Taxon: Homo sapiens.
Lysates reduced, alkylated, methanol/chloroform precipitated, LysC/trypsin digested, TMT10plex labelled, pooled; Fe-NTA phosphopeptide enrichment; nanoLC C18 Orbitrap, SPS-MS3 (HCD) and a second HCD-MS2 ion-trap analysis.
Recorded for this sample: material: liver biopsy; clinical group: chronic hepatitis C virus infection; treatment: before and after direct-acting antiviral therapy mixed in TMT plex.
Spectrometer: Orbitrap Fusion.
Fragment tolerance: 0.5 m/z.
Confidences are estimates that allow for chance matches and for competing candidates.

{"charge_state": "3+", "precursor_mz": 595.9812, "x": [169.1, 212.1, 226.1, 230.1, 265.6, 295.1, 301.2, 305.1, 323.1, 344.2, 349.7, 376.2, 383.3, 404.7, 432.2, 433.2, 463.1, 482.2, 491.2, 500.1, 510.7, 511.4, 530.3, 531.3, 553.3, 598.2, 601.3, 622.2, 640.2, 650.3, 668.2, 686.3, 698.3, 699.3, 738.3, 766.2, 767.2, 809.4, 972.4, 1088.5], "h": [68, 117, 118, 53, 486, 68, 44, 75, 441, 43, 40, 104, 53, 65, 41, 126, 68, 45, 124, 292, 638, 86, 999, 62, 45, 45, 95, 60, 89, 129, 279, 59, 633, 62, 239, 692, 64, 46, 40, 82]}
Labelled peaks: 376.2: y1 +K(+229.16) | 433.2: y2 +G | 530.3: y3 +P | 265.6: y3(2+) | 601.3: y4 +A | 301.2: y4(2+) | 698.3: y5 +P | 349.7: y5(2+) | 510.7: y8(2+) +PPQ | 344.2: b1 +(+229.16)-N | 598.2: b3 +SS(+79.97) | 766.2: b5 +PA | 1088.5: b8 +PPQ | 809.4: y6-NH3 | 404.7: y6-H2O(2+) | 500.1: b3-H3PO4 | 383.3: b6-H3PO4(2+) | 738.3: a5 | 668.2: b5-H3PO4 or b11-H2O(2+) | 531.3: y3 iso1 | 699.3: y5 iso1 | 767.2: b5 iso1
Proposed peptide: (+229.16)-NSS(+79.97)PAPPQPAPGK(+229.16), 60%; alternatively (+229.16)-NS(+79.97)SPAPPQPAPGK(+229.16), 40%
Same sequence; the site is what is uncertain.
Protein's organism: Homo sapiens | Observed mass: 1784.922 Da